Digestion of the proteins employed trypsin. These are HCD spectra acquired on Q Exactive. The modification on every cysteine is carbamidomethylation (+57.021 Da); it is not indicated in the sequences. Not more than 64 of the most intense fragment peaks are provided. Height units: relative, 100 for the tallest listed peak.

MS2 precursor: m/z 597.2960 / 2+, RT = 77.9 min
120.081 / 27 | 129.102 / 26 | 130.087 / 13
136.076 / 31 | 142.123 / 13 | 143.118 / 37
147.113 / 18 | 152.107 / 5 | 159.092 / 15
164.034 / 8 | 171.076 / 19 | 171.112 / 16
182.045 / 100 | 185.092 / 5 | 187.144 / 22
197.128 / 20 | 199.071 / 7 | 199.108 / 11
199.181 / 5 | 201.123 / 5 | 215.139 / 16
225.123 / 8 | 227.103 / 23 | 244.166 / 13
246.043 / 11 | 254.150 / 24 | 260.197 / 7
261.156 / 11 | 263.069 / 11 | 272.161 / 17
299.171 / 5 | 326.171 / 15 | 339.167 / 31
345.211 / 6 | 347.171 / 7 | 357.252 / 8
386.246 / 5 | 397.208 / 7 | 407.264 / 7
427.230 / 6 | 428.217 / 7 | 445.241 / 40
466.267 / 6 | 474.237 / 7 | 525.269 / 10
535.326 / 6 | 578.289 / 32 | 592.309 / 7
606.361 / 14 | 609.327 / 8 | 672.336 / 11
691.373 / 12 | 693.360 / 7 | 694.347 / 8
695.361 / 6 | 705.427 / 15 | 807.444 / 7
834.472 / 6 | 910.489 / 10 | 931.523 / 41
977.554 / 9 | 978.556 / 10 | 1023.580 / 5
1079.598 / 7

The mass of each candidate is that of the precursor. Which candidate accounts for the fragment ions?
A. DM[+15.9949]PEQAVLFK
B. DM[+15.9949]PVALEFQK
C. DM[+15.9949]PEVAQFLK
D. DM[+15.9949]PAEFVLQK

DM[+15.9949]PEVAQFLK, labeled C. b and y ions that find a matching peak: 7 for A, 5 for B, 10 for C and 5 for D.

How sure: 0.99
Peaks accounted for: 147.11 is y1 +K | 260.20 is y2 +L | 407.26 is y3 +F | 535.33 is y4 +Q | 606.36 is y5 +A | 705.43 is y6 +V | 834.47 is y7 +E | 931.52 is y8 +P | 466.27 is y8++ | 263.07 is b2 +DM[+15.9949] | 129.10 is y1-H2O | 130.09 is y1-NH3 | 199.07 is b2-CH4SO | 120.08 is F immonium